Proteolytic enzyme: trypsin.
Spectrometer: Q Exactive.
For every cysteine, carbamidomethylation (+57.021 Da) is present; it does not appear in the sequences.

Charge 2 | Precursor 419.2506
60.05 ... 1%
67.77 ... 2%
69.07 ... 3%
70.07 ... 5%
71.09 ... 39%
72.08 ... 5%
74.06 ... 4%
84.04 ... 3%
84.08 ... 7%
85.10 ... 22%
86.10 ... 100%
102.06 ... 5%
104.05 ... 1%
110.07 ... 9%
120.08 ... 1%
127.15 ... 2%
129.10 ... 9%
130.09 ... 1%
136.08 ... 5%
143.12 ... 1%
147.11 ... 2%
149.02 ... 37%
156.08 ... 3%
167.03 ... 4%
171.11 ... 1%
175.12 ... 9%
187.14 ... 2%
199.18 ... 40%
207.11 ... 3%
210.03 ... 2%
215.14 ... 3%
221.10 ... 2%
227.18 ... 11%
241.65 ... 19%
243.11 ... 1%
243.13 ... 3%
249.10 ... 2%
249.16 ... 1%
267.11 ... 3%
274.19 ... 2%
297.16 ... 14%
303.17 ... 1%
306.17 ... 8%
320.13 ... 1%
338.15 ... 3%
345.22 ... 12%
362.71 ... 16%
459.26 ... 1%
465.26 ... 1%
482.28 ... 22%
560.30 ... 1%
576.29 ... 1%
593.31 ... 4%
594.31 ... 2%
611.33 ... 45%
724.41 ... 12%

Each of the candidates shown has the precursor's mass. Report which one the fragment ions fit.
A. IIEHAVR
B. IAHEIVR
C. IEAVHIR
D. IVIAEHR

IIEHAVR, choice A.

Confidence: confident
Explained peaks:
y(1) 175.12
y(2) 274.19
y(3) 345.22
y(4) 482.28
y(4)^2+ 241.65
y(5) 611.33
y(5)^2+ 306.17
y(6) 724.41
y(6)^2+ 362.71
b(2) 227.18
y(4)-17 465.26
y(5)-18 593.31
y(5)-18^2+ 297.16
a(2) 199.18
int(AV-28) 143.12
int(AV) 171.11
int(IE-28) 215.14
int(IE) 243.13
int(EH-18) 249.10
int(EH) 267.11
int(EHA-18) 320.13
int(EHA) 338.15
imm V 72.08
imm E-18 84.04
imm L/I 86.10
imm E 102.06
imm H 110.07